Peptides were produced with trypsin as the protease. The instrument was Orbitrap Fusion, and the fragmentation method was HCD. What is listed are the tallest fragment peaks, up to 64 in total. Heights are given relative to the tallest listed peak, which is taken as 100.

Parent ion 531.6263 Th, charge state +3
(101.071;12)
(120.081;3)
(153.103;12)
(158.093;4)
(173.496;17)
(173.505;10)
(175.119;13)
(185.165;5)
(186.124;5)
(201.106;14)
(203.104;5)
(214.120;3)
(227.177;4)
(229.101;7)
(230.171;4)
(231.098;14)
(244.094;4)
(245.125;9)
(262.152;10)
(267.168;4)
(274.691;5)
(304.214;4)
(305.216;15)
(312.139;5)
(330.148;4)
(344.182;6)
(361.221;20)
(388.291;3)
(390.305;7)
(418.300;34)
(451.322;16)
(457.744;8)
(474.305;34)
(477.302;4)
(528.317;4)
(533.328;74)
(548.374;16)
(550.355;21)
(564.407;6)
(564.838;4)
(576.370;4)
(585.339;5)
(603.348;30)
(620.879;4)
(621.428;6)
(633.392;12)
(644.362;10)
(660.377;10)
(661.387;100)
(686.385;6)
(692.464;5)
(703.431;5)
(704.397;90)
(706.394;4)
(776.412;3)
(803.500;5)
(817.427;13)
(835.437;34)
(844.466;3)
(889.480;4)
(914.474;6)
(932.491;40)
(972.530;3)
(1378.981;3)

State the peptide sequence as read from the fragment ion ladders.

Precursor m/z 531.6263, charge 3+, neutral mass 1591.857 Da.

y ions: C-terminus first, starting mass water plus a proton (19.018):
y1 175.119: +156.101 = R
y2 262.152: +87.033 = S
y3 361.221: +99.069 = V
y4 474.305: +113.084 = L/I
y5 603.348: +129.043 = E
y6 704.397: +101.049 = T
y7 835.437: +131.040 = M
y8 932.491: +97.054 = P
From the end of the y ladder to the whole peptide (MH+): 660.37 = a stretch that the mass alone does not identify

b ladder from the N-terminus, baseline proton = 1.007:
b1 418.300: +417.293 = L/I with the terminal +304.21
b2 533.328: +115.028 = D
b3 661.387: +128.059 = Q
b5 889.480: +228.093 = a gap that may be D + L/I, or E + V, or M + P, or N + N (this step gives no order)

The peptide (+304.21)-LDQPMTEIVSR is the match, with a theoretical mass of 1591.856 Da. Note that the steps do not separate L from I.

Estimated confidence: very high
Peak assignments: immonium Q (101.071), y1-NH3 (158.093), y1 (175.119), int(PM-CO) (201.106), int(TE-CO) (203.104), int(PM) (229.101), int(TE) (231.098), int(DQ) (244.094), y2-NH3 (245.125), y2 (262.152), intact tag (305.216), int(PMT-H2O) (312.139), int(PMT) (330.148), int(TEI) (344.182), y3 (361.221), a1 (390.305), b1 (418.300), y8-H2O++ (457.744), y4 (474.305), b2 (533.328), y5-H2O (585.339), y5 (603.348), a3 (633.392), b3-NH3 (644.362), b3 (661.387), y6-H2O (686.385), y6 (704.397), y7-H2O (817.427), y7 (835.437), b5 (889.480), y8-H2O (914.474), y8 (932.491)